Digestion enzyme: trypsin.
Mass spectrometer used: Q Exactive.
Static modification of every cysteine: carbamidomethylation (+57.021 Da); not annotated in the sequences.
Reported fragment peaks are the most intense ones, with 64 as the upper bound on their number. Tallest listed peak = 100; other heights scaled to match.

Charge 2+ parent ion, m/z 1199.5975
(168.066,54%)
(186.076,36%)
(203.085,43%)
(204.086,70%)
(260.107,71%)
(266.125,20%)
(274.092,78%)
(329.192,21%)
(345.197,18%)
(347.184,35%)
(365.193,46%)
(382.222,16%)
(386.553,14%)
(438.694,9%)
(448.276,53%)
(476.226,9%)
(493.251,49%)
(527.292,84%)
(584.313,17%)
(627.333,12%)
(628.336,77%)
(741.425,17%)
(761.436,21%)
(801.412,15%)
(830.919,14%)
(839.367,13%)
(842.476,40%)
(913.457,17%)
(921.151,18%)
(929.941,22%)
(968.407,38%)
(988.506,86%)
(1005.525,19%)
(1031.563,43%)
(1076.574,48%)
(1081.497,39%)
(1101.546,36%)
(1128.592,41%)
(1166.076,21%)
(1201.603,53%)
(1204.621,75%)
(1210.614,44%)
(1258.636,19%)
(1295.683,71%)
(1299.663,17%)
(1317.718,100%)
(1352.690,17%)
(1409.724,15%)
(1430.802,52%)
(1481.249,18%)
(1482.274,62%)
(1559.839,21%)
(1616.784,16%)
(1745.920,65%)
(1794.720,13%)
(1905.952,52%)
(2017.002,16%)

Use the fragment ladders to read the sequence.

Precursor record: m/z 1199.5975 | charge 2+ | neutral mass 2397.180 Da.

Stepping through the y ions from the C-terminus, beginning from water plus a proton (19.018):
y(n) 329.192: +310.174 = residues left unassigned
y(n) 527.292: +198.100 = possibly P + T (order not shown)
y(n) 628.336: +101.044 = T
y(n) 741.425: +113.089 = L/I
y(n) 842.476: +101.051 = T
y(n) 1005.525: +163.049 = Y
y(n) 1076.574: +71.049 = A
y(n) 1204.621: +128.047 = Q
y(n) 1317.718: +113.097 = L/I
y(n) 1430.802: +113.084 = L/I
y(n) 1559.839: +129.037 = E
y(n) 1745.920: +186.081 = W
y(n) 1905.952: +160.032 = C(+57.02)
From the final y ion to the whole peptide (MH+): 492.24 = residues left unassigned

Take a proton (1.007) as the start and read the b series from the N-terminus:
b(n) 365.193: +364.186 = residues left unassigned
b(n) 493.251: +128.058 = Q
b(n) 839.367: +346.116 = possibly C(+57.02) + W (order not shown)
b(n) 968.407: +129.040 = E
b(n) 1081.497: +113.090 = L/I

These singly charged ions give only part of the sequence: <gap 364.186>QCWELLQAYTLT<gap 198.100><gap 310.174>. L is written for L/I.

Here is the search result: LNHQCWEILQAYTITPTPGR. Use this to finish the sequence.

364.186 = LNH (calculated 364.186)
198.100 = PT (calculated 198.100)
310.174 = PGR (calculated 310.175)
The peptide's calculated mass is 2397.190 Da.

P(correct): 99%
Explained peaks:
1317.72,y12
988.51,y9-NH3
527.29,y5
628.34,y6
1204.62,y11
1745.92,y15
1905.95,y16
1430.80,y13
493.25,b4
1076.57,y10
365.19,b3
842.48,y8
1081.50,b8
968.41,b7
347.18,b3-H2O
329.19,y3
1559.84,y14
266.13,internal HQ
1005.53,y9
741.43,y7
2017.00,y17-NH3
839.37,b6
476.23,b4-NH3